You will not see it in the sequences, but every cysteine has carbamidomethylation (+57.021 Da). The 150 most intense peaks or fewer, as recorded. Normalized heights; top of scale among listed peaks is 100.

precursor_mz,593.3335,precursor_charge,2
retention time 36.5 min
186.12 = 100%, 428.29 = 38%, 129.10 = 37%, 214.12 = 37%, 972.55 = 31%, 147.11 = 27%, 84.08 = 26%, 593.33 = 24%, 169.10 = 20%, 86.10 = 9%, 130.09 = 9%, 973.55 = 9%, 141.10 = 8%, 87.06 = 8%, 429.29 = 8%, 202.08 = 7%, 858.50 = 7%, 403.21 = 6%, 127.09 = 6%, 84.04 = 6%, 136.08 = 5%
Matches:
  NVNSSQKPALK (confidence 0.90)
PTMs: none; Chemical formula: C50H88N16O17; Mass error: +0.9 ppm; Matched intensity: 94%; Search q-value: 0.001
Peak identities:
84.04	Imm-Q-NH3
84.08	Imm-K-NH3
86.10	Imm-L/I
87.06	a1
129.10	y1-H2O
130.09	y1-NH3
141.10	internal PA-CO
147.11	y1
169.10	internal PA
186.12	a2
202.08	internal NS
214.12	b2
428.29	y4
429.29	y4 iso1
593.33	precursor^2
972.55	y9
973.55	y9 iso1

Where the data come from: Biological source: Glycine max. Conditions of this sample: material: leaf; setting: growth chamber, vermiculite; time: 28 days after planting. Proteolysis was carried out with trypsin. Spectra from Q Exactive HF.